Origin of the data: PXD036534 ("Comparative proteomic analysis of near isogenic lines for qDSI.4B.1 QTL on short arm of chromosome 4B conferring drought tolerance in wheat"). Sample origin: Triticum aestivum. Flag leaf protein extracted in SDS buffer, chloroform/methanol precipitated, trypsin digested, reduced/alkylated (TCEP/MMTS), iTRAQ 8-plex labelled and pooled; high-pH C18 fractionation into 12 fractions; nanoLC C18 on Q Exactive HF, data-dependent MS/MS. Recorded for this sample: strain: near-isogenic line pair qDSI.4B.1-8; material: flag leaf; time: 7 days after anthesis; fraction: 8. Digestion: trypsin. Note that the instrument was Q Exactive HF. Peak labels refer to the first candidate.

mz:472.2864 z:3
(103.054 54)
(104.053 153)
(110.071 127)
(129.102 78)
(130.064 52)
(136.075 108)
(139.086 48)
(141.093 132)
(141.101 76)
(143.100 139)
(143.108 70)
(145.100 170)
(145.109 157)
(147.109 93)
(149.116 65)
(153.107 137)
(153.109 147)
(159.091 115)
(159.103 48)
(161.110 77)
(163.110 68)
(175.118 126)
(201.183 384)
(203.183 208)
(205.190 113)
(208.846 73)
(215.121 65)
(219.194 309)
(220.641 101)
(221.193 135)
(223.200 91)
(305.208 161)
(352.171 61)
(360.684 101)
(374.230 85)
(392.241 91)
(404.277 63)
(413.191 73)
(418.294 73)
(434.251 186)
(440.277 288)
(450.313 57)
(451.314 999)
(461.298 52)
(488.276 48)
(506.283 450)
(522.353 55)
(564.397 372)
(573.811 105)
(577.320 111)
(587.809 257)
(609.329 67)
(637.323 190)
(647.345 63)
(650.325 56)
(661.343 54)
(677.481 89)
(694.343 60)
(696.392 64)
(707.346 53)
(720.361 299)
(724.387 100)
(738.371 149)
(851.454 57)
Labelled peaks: {"y1": 451.314, "y2": 564.397, "y3": 677.481, "b1": 392.241, "b2": 506.283, "b3": 637.323, "b4": 738.371, "b5": 851.454, "b2-18": 488.276, "b4-18": 720.361, "a3": 609.329, "immonium M": 104.053, "whole tag": 305.208}
Candidates: {"(itraq8)-SNMTLLK(itraq8)": 0.90}
Chemical formula: C48[13C]14H111N15[15N]2O17S
Calculated monoisotopic mass: 1413.8475 Da
Error: -7.1 ppm
Cleavages seen: 6 of 6
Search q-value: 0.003
Specificity: one end was not made by the enzyme